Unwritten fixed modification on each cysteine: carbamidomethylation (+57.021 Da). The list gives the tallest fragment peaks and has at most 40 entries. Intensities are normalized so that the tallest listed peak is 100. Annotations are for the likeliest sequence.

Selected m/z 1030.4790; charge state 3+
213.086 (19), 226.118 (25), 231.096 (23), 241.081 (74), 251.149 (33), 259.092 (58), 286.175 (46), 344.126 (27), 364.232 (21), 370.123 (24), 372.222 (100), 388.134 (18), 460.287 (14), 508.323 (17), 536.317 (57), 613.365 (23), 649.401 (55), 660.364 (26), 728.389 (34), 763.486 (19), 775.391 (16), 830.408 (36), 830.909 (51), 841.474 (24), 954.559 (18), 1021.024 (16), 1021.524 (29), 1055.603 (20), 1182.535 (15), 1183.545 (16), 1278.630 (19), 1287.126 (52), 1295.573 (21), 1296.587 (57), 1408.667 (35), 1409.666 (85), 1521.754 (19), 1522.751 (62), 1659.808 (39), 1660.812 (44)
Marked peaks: 231.096 a(2)+; 241.081 b(2)-H2O+; 259.092 b(2)+; 344.126 internal PMD; 370.123 b(3)-H2O+; 372.222 y(3)+; 388.134 b(3)+; 613.365 y(6)+; 728.389 y(7)+; 841.474 y(8)+; 954.559 y(9)+; 1055.603 y(10)+; 1287.126 y(23)++
Hits:
- EEEEPMDVTTTHTENYQTLIDAGLPQK | 90%
Monoisotopic mass: 3088.4183 Da | Precursor error: -1.0 ppm | Cleavages seen: 9 of 26 | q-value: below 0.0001 | Protein match: Heterogeneous nuclear ribonucleoprotein R (HNRNPR, A0A671XCU2) | Location: 23-49 | Taxon: Sparus aurata
Probably mixed in: TAIIHLINYQDDAELATR, charge 2, m/z 1029.04; its peaks: 286.175 b(3)+; 460.287 y(4)+; 536.317 b(5)+; 649.401 b(6)+; 660.364 y(6)+; 775.391 y(7)+; 1295.573 y(11)+; 1408.667 y(12)+; 1521.754 y(13)+

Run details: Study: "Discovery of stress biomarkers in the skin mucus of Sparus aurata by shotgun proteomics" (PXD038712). Derived from Sparus aurata. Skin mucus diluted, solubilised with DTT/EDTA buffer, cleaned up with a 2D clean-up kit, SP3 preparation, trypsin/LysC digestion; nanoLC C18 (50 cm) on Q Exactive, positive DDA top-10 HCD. Sample details: material: skin mucus; treatment: hypoxia. Digestion was done with trypsin. Instrument of acquisition: Q Exactive.